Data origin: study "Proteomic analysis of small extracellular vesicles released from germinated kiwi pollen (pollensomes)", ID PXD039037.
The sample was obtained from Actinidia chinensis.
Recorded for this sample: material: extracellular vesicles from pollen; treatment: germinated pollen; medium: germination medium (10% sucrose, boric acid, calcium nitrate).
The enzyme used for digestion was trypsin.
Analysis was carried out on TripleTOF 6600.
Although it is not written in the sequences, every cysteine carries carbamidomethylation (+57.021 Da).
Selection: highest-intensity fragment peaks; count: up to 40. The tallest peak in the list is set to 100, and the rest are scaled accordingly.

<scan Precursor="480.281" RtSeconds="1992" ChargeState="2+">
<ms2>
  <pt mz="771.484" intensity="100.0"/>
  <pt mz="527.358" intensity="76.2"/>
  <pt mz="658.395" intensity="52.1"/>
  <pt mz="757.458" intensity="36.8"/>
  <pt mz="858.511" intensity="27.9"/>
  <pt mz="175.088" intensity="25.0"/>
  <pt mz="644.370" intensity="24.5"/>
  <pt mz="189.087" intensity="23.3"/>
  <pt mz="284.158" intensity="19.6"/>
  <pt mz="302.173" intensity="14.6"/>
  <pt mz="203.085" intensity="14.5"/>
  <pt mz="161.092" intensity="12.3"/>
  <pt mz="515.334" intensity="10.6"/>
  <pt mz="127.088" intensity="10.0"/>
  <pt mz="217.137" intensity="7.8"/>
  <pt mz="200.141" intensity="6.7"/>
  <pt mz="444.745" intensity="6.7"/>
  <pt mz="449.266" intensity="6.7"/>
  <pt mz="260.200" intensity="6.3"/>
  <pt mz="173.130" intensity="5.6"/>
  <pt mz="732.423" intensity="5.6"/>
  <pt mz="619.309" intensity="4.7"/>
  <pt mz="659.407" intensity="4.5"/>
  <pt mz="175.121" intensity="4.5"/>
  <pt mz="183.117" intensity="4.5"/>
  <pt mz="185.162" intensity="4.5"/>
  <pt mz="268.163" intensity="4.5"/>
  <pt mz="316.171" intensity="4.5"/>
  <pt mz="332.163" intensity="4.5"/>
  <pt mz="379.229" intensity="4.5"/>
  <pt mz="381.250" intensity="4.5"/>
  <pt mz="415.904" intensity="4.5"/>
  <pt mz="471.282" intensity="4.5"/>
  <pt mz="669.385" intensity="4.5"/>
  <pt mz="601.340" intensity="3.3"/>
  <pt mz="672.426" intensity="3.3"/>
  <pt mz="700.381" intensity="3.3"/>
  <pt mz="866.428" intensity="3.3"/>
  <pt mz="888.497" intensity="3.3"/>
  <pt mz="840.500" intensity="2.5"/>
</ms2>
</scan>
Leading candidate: TSLMPGILK (prob. 0.98)
PTMs: none
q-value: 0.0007
Source protein: phenylalanine--tRNA ligase (CEY00_Acc21872, A0A2R6PSK7)
Protein positions: 440-448
Residues whose order the peaks leave open: P5-I7, L8-K9
Peak assignments: 161.092 [a2+], 189.087 [b2+], 260.200 [y2+], 284.158 [b3-H2O+], 302.173 [b3+], 332.163 [internal SLM], 381.250 [internal PGIL], 471.282 [parent-H2O++], 527.358 [y5+], 658.395 [y6+], 700.381 [b7+], 771.484 [y7+], 840.500 [y8-H2O+], 858.511 [y8+]